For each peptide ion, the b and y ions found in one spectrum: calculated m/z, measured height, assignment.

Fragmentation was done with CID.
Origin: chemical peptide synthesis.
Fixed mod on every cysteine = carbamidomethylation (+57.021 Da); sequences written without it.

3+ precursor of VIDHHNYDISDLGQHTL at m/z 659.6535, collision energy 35
213.160	2	b2
233.150	3	y2
278.148	2	y5^2
328.187	2	b3
334.690	2	y6^2
358.677	4	b6^2
370.208	6	y3
392.203	2	y7^2
435.719	2	y8^2
440.209	16	b7^2
465.246	1	b4
492.261	3	y9^2
498.267	100	y4
549.775	2	y10^2
554.265	77	b9^2
555.289	51	y5
597.781	19	b10^2
602.305	7	b5
631.307	11	y11^2
668.373	18	y6
688.328	3	y12^2
711.836	30	b12^2
716.347	4	b6
740.347	19	b13^2
783.400	23	y7
804.376	13	b14^2
825.387	4	y14^2
870.432	51	y8
872.906	10	b15^2
879.411	4	b7
882.900	23	y15^2
923.429	6	b16^2
939.442	5	y16^2
983.516	11	y9
994.438	15	b8
1098.543	7	y10
1107.522	5	b9
1309.581	2	b11

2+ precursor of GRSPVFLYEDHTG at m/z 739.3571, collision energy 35
301.162	2	b3
314.146	6	y3
429.173	10	y4
497.283	13	b5
540.753	3	y9^2
558.215	10	y5
582.788	2	b10^2
632.796	3	y11^2
644.352	16	b6
651.317	82	b11^2
701.841	100	b12^2
710.846	15	y12^2
721.279	97	y6
757.436	35	b7
834.363	11	y7
920.499	24	b8
981.431	13	y8
1049.542	35	b9
1164.568	50	b10
1177.552	3	y10
1264.584	5	y11
1301.627	3	b11

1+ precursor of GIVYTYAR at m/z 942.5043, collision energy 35
270.181	6	b3
409.219	33	y3
433.245	35	b4
510.267	71	y4
534.292	92	b5
673.330	58	y5
697.356	100	b6
768.393	38	b7
772.399	65	y6
885.483	23	y7

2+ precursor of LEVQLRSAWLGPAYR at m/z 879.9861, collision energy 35
338.182	3	y2
409.219	3	y3
467.251	2	y8^2
470.261	3	b4
506.272	8	y4
542.301	2	b9^2
563.294	10	y5
583.345	3	b5
588.817	3	y10^2
627.354	5	b11^2
645.359	7	y11^2
676.378	12	y6
711.399	3	b13^2
739.446	5	b6
758.923	93	y13^2
792.930	5	b14^2
823.444	8	y14^2
826.478	25	b7
862.457	100	y7
897.515	3	b8
933.494	5	y8
1020.526	19	y9
1083.595	8	b9
1176.627	3	y10
1196.679	17	b10
1253.700	8	b11
1289.711	2	y11
1421.790	7	b13
1516.838	14	y13
1584.853	8	b14

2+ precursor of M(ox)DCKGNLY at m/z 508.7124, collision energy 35
182.081	28	y1
263.070	5	b2
295.165	13	y2
361.633	18	b6^2
377.681	8	y6^2
409.208	25	y3
418.175	100	b7^2
423.100	6	b3
466.230	1	y4
551.195	2	b4
594.325	5	y5
608.217	1	b5
722.260	26	b6
754.355	9	y6
835.344	57	b7
869.382	2	y7

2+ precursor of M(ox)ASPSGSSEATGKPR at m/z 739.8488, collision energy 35
219.080	10	b2
272.172	32	y2
306.112	8	b3
457.288	19	y4
538.770	2	y11^2
547.218	1	b6
558.336	20	y5
587.297	90	y12^2
604.267	3	b13^2
629.373	24	y6
630.813	71	y13^2
634.250	2	b7
666.331	6	y14^2
721.282	21	b8
758.416	6	y7
845.448	20	y8
850.325	3	b9
921.362	6	b10
932.480	7	y9
989.501	25	y10
1076.533	4	y11
1173.586	100	y12
1207.526	10	b13
1260.618	15	y13
1331.655	4	y14

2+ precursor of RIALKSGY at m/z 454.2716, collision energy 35
182.081	31	y1
239.103	16	y2
270.192	2	b2
291.708	2	b5^2
326.135	41	y3
335.224	19	b6^2
341.230	15	b3
363.735	24	b7^2
454.230	1	y4
567.314	3	y5
582.409	100	b5
638.351	4	y6
669.441	10	b6
726.462	5	b7
751.435	4	y7

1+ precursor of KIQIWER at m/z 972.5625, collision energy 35
304.162	3	y2
370.245	7	b3
483.329	25	b4
490.241	9	y3
603.325	14	y4
669.408	24	b5
731.383	13	y5
798.451	100	b6
844.468	8	y6